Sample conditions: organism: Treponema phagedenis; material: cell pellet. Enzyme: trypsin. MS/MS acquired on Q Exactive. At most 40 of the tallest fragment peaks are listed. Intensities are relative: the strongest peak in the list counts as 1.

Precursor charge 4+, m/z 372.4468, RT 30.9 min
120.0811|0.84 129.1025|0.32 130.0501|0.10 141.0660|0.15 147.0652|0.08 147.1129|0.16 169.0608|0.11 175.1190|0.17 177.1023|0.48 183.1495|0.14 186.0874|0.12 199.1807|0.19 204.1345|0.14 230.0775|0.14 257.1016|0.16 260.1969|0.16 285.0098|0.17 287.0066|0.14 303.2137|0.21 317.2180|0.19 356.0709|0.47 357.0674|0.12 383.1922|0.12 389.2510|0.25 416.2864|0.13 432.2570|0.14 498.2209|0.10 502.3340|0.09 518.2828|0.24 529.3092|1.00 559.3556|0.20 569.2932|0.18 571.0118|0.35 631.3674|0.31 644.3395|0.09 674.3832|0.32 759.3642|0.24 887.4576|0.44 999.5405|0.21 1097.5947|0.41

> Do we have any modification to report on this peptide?
No.

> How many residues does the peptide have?
A total of 13 residues.

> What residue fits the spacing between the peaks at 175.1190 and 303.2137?
The observed gap, 128.0947, agrees with the residue mass of lysine (K), 128.0950.

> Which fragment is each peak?
y1	175.12
y2	303.21
y3	432.26
y4	529.31
y5	644.34
y6	759.36
y7	887.46
y9	1097.59
a2	177.10
int. AN	186.09
int. PLKDD	569.29
imm. F	120.08

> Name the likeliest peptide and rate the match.
GFANPLKDDPEKR (very high, 99%)

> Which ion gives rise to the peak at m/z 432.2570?
The peak at m/z 432.2570 comes from y3, that is, the last 3 residues (EKR), charge 1+.

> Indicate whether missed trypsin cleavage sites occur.
2: after K7 and K12.

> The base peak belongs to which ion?
Assignment for m/z 529.3092: y4, i.e. the last 4 residues (PEKR), charge 1+.